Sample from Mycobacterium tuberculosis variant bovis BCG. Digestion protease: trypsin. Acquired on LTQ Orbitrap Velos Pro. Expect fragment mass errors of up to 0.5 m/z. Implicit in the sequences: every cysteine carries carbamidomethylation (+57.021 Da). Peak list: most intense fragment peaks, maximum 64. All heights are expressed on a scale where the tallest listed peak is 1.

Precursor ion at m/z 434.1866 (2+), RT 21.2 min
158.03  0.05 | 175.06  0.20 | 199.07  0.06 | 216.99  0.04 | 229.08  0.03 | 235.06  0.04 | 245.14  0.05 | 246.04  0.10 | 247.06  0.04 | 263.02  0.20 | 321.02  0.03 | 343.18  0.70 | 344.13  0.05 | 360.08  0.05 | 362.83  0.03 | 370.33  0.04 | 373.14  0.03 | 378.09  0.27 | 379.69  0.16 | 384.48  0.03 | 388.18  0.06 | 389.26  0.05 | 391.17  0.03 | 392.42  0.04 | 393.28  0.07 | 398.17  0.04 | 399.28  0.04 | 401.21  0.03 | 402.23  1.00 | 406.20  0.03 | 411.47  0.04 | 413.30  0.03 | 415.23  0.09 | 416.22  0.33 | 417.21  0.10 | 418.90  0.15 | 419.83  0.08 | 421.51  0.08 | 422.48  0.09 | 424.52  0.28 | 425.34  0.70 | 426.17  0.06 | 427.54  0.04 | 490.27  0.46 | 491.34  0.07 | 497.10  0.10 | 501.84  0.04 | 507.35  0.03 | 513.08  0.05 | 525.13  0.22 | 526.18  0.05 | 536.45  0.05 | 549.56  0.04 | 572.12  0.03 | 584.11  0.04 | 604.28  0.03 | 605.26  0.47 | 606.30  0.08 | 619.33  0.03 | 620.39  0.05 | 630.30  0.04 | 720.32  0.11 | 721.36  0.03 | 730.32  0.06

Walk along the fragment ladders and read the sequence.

The precursor is at m/z 434.1866, its charge is 2+, and its neutral mass is 866.359 Da.

y-ion series, C-terminus onward, starting at 19.018 (water plus a proton):
y1 175.06: +156.04 = R
y2 246.04: +70.98 = A
y3 343.18: +97.14 = P
y4 490.27: +147.09 = F
y5 605.26: +114.99 = D
y6 720.32: +115.06 = D
What is left from the last y ion to MH+: 147.05 = possibly F, or M(+15.99)

b ions, from the N-terminus, starting at a proton (1.007):
b2 263.02: +262.01 = a gap, perhaps D + F, or D + M(+15.99), or M + M, or V + Y
b3 378.09: +115.07 = D
b4 525.13: +147.04 = F
How far from the last b ion to MH+ minus water? 324.23 = a gap that this step does not resolve

These steps get as far as [147.05]DDFPAR, leaving the gaps open.

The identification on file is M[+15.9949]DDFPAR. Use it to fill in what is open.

M[+15.9949] weighs 147.035, for the gap of 147.05.
Peptide mass: 866.359 Da (calculated).

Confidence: high
Fragment assignments:
175.06 y1
246.04 y2
343.18 y3
490.27 y4
605.26 y5
720.32 y6
263.02 b2
378.09 b3
525.13 b4
158.03 y1-NH3
229.08 y2-NH3
360.08 b3-H2O
235.06 a2
497.10 a4
425.34 precursor-H2O++
491.34 y4 M+1
526.18 b4 M+1
606.30 y5 M+1
721.36 y6 M+1